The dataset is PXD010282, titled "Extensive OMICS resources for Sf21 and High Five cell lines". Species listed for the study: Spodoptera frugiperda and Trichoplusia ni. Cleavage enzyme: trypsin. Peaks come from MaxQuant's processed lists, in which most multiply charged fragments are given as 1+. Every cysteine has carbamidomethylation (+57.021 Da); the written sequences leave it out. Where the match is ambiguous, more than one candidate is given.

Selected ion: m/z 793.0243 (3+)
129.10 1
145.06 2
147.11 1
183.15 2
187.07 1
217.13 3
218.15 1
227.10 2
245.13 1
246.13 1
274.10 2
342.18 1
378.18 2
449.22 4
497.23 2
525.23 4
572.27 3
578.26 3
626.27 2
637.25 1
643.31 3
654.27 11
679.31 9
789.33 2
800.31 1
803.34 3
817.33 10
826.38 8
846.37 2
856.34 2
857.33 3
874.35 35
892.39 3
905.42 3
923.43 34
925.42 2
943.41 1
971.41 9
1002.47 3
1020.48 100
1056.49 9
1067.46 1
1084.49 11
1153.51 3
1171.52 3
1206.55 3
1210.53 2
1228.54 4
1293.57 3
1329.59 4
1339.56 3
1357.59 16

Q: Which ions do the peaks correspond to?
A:
  147.11 y1 +K
  218.15 y2 +A
  378.18 y3 +C
  449.22 y4 +A
  578.26 y5 +E
  679.31 y6 +T
  826.38 y7 +F
  923.43 y8 +P
  1020.48 y9 +P
  1206.55 y11 +GE
  1293.57 y12 +S
  525.23 b4
  654.27 b5 +E
  817.33 b6 +Y
  874.35 b7 +G
  971.41 b8 +P
  1084.49 b9 +I
  1171.52 b10 +S
  1228.54 b11 +G
  1357.59 b12 +E
  129.10 y1-H2O
  905.42 y8-H2O
  1002.47 y9-H2O
  637.25 b5-NH3
  800.31 b6-NH3
  856.34 b7-H2O
  857.33 b7-NH3
  1067.46 b9-NH3
  1153.51 b10-H2O
  1210.53 b11-H2O
  1339.56 b12-H2O
  246.13 a2
  497.23 a4
  626.27 a5
  789.33 a6
  943.41 a8
  1056.49 a9
  1329.59 a12
  145.06 internal SG
  187.07 internal GE
  217.13 internal PF-CO
  227.10 internal EP
  245.13 internal PF
  342.18 internal PPF
  572.27 internal PPFTE
  643.31 internal PPFTEA

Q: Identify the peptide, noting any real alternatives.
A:
- CLNHEYGPISGEPPFTEACAK, probability 99%

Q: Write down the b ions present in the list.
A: b4, b5, b6, b7, b8, b9, b10, b11 and b12.

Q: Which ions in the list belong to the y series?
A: y1, y2, y3, y4, y5, y6, y7, y8, y9, y11 and y12.

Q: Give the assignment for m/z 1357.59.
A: m/z 1357.59 = b12; the first 12 residues (CLNHEYGPISGE), charge 1+.

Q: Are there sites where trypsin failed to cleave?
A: None were missed.